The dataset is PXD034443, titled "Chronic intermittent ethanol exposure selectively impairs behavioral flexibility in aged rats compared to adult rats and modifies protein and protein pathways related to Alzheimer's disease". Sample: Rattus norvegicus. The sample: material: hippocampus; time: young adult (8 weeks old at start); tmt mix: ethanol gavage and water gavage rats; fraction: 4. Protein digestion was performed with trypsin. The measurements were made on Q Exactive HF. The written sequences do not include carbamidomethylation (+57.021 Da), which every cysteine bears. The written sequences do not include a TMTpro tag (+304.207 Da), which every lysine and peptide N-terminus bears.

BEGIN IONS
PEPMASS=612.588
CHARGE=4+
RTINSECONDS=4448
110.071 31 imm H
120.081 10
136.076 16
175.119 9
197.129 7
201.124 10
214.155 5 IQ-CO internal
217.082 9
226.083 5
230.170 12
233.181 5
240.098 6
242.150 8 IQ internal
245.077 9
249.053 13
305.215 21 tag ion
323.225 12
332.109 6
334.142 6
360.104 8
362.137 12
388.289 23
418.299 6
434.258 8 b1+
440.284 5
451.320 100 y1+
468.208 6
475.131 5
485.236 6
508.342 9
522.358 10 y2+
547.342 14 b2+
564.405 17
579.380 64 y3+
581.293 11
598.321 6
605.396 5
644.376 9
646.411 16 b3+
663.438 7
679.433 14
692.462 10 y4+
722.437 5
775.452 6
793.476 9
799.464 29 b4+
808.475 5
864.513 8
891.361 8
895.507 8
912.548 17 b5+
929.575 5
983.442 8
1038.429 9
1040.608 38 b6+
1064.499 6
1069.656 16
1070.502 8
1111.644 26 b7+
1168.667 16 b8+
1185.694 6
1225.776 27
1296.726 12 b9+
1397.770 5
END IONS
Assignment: EIVH(ox)IQAGQCGNQIGAK, weak, 45% / EIVH(ox)LQAGQCGNQIGAK, weak, 45%
The sequence fits with Ile and with Leu.